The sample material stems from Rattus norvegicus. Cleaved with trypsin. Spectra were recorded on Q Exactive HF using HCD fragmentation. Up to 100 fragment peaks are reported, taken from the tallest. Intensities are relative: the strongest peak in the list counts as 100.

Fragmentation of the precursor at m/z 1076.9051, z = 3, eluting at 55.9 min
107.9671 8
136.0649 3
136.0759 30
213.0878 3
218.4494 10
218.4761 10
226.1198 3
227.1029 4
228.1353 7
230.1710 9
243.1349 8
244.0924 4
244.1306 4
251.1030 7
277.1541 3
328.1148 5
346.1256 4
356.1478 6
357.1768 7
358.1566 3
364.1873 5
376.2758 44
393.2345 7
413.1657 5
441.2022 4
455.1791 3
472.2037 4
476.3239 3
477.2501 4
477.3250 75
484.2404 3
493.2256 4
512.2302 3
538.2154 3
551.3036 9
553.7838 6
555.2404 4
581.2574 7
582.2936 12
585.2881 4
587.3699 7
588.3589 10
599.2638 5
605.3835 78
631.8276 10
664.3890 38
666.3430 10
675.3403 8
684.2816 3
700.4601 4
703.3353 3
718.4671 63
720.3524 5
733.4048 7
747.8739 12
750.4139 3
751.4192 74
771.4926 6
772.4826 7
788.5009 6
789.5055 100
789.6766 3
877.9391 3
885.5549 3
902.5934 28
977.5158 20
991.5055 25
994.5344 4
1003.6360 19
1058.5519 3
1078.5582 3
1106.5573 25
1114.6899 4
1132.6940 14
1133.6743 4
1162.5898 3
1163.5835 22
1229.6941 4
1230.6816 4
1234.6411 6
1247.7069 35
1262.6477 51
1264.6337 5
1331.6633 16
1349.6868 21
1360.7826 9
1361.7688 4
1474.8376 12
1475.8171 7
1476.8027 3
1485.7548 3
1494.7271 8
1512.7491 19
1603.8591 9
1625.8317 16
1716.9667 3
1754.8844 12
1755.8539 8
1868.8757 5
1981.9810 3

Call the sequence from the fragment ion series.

Neutral mass 3227.693 Da (precursor m/z 1076.9051, 3+).

Starting from water plus a proton (19.018), the y series reads from the C-terminus:
y1 376.2758: +357.2580 = K(+229.16)
y2 477.3250: +101.0492 = T
y3 605.3835: +128.0585 = Q
y4 718.4671: +113.0836 = L/I
y5 789.5055: +71.0384 = A
y6 902.5934: +113.0879 = L/I
y7 1003.6360: +101.0426 = T
y8 1132.6940: +129.0580 = E
y9 1247.7069: +115.0129 = D
y10 1360.7826: +113.0757 = L/I
y11 1474.8376: +114.0550 = N
y13 1716.9667: +242.1291 = a gap (could be E + L/I, in either order)
Step from the last y ion to MH+: 1511.73 = a gap, left open

b series (read from the N-terminus; start 1.007, a proton):
b1 393.2345: +392.2272 = Y with the terminal +229.16
b3 551.3036: +158.0691 = a gap (could be A + S, or G + T, in either order)
b4 664.3890: +113.0854 = L/I
b5 751.4192: +87.0302 = S
b7 977.5158: +226.0966 = a gap (could be E + P, in either order)
b8 1106.5573: +129.0415 = E
b9 1163.5835: +57.0262 = G
b10 1262.6477: +99.0642 = V
b11 1349.6868: +87.0391 = S
b12 1512.7491: +163.0623 = Y
b13 1625.8317: +113.0826 = L/I
b14 1754.8844: +129.0527 = E

Sequence with mass gaps: [TMT6plex]-Y<158.0691>LS<226.0966>EGVSYLENLDETLALQTK[TMT6plex]. L stands for leucine or isoleucine, which have the same mass.

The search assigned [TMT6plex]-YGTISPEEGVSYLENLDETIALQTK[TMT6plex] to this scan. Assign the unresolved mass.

The gap of 158.0691 is GT, calculated 158.069.
The gap of 226.0966 is PE, calculated 226.095.
The whole peptide comes to 3227.686 Da, against 3227.693 measured.

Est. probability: 0.99
Peak annotations: {"136.0759": "Imm-Y", "226.1198": "internal GVS-18", "227.1029": "internal PE", "228.1353": "internal NL", "230.1710": "tag ion", "243.1349": "internal LE", "244.0924": "internal EN", "244.1306": "internal GVS", "251.1030": "internal SY", "277.1541": "internal YL", "328.1148": "internal DET-18", "346.1256": "internal DET", "356.1478": "internal PEE", "357.1768": "internal LEN", "364.1873": "internal SYL", "376.2758": "y1", "393.2345": "b1", "413.1657": "internal PEEG", "472.2037": "internal ENLD", "477.3250": "y2", "551.3036": "b3", "587.3699": "y3-18", "588.3589": "y3-17", "605.3835": "y3", "664.3890": "b4", "700.4601": "y4-18", "718.4671": "y4", "733.4048": "b5-18", "751.4192": "b5", "771.4926": "y5-18", "772.4826": "y5-17", "789.5055": "y5", "885.5549": "y6-17", "902.5934": "y6", "977.5158": "b7", "1003.6360": "y7", "1078.5582": "a8", "1106.5573": "b8", "1132.6940": "y8", "1163.5835": "b9", "1229.6941": "y9-18", "1230.6816": "y9-17", "1247.7069": "y9", "1262.6477": "b10", "1331.6633": "b11-18", "1349.6868": "b11", "1360.7826": "y10", "1474.8376": "y11", "1494.7271": "b12-18", "1512.7491": "b12", "1603.8591": "y12", "1625.8317": "b13", "1716.9667": "y13", "1754.8844": "b14", "1981.9810": "b16"}